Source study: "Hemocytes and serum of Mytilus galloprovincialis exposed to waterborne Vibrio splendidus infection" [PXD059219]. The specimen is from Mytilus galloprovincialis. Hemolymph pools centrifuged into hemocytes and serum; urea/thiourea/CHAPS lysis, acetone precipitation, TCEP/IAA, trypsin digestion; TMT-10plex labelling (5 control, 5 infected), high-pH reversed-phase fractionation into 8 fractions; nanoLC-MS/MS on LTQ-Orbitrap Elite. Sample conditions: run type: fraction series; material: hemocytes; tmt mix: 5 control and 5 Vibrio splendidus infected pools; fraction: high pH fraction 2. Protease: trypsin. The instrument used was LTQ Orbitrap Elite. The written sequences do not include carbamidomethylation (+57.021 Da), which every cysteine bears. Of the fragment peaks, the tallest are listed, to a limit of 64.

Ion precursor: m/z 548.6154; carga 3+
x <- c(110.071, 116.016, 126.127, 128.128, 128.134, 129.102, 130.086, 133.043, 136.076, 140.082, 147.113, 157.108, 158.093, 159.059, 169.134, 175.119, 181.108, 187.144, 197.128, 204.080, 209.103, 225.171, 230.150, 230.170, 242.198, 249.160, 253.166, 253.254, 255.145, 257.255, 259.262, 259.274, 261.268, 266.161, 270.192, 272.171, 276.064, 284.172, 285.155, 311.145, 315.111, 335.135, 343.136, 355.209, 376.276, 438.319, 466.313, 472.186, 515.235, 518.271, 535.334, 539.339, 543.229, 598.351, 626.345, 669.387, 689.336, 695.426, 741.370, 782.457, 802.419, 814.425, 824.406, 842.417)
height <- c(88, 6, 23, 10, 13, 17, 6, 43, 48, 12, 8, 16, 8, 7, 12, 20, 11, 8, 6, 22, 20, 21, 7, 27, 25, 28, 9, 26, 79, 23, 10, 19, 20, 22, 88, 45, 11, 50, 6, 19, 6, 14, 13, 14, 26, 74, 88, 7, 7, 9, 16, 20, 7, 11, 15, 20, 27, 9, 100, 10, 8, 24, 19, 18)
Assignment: RIPVCDTLGNYAHK, probability 0.99
Mods: only the fixed ones | Elemental formula: C71H114N22O21S | Calculated mass: 1642.8250 Da | Precursor error: -0.4 ppm | Bond coverage: 10 of 13 | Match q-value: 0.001 | From protein: Thyroglobulin type-1 domain-containing protein (MGAL_10B089008, A0A8B6C4T2) | Protein positions: 49-62 | Organism: Mytilus galloprovincialis | Precursor neutral mass: 1642.824 Da
What each peak is: b(6) at 741.37 | b(2) at 270.19 | b(4) at 466.31 | imm H at 110.07 | a(4) at 438.32 | y(2) at 284.17 | imm Y at 136.08 | imm C(cam) at 133.04 | y(6) at 689.34 | a(2) at 242.20 | a(7) at 814.43 | y(2)-H2O at 266.16 | b(3)-H2O^2+ at 175.12 | int. AH at 209.10 | b(7)-H2O at 824.41 | b(7) at 842.42 | y(1)-H2O at 129.10 | b(5) at 626.35 | y(3) at 355.21 | int. GNY at 335.14 | int. PV-CO at 169.13 | a(5) at 598.35 | int. AH-CO at 181.11 | int. CD at 276.06 | b(2)-NH3 at 253.17 | y(4) at 518.27 | y(1) at 147.11 | y(7) at 802.42 | int. PVCD at 472.19 | int. LGN at 285.16 | int. PV at 197.13 | y(1)-NH3 at 130.09